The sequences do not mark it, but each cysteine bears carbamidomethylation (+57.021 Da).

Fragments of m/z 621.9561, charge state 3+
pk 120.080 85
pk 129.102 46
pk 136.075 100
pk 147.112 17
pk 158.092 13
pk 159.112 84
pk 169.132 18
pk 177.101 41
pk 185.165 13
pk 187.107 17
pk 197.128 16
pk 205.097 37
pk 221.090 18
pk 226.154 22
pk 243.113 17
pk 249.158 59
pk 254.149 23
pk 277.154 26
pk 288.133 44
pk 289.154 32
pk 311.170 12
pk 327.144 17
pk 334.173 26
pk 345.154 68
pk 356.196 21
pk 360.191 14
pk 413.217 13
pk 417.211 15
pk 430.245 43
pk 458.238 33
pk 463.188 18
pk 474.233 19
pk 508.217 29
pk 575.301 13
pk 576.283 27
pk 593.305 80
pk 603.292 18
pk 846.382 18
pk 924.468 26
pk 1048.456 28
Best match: SVSDNTLVAMDFSGHAGR
Est. probability: 60%
Could also be: another sequence or form (40%)
Observed mass: 1862.846 Da
Ion assignments:
846.382  y8
1048.456  y10
187.107  b2
158.092  y1-17
159.112  a2
120.080  F immonium

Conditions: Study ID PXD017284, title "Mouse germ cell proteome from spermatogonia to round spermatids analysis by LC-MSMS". Sampled organism(s): Mus musculus. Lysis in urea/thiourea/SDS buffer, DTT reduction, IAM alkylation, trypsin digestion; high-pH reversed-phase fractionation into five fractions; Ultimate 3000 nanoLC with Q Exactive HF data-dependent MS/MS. Protease: trypsin. Which instrument and fragmentation? Q Exactive HF and HCD.